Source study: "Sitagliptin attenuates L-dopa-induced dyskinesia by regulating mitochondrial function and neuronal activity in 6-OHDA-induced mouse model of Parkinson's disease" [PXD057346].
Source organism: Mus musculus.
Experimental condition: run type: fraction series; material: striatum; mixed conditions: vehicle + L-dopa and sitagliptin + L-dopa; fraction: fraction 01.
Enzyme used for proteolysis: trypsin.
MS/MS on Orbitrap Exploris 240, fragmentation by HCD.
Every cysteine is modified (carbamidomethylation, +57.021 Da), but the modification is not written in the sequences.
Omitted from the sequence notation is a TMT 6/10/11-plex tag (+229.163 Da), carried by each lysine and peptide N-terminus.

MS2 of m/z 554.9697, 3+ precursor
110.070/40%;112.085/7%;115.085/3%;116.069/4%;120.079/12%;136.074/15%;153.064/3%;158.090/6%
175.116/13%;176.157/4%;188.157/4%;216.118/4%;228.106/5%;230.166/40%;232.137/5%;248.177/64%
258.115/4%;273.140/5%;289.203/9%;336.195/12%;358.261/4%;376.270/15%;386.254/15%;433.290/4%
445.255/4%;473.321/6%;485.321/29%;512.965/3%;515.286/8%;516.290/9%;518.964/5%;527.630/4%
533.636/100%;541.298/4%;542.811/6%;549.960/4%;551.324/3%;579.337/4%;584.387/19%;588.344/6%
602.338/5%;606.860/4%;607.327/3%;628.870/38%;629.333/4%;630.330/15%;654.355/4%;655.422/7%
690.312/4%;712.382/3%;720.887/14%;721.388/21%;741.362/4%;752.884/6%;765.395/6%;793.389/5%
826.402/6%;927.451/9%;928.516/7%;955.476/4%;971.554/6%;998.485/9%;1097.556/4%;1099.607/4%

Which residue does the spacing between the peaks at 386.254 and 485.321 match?
A difference of 99.067 is observed; it matches valine (V), residue mass 99.068.

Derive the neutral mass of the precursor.
In daltons, 1661.887, from (m/z − 1.00728) × 3.

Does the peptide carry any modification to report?
Yes, the peptide carries oxidation on M12.

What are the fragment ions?
175.116 -> y1, 232.137 -> y2, 386.254 -> b2, 485.321 -> b3, 584.387 -> b4, 655.422 -> b5, 928.516 -> b8, 542.811 -> b9²⁺, 158.090 -> y1-NH3, 515.286 -> y5-CH4SO, 358.261 -> a2, 533.636 -> prec-CH4SO³⁺, 112.085 -> immonium R-NH3, 230.166 -> cleaved tag

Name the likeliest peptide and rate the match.
1. GVVVATGDRTVM(+15.99)GR	0.99

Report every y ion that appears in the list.
y1 and y2.

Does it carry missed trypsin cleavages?
1, C-terminal to R9.

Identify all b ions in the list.
b2, b3, b4, b5, b8 and b9.

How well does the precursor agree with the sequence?
Referenced to the computed m/z of 554.9768, the error is -12.8 ppm.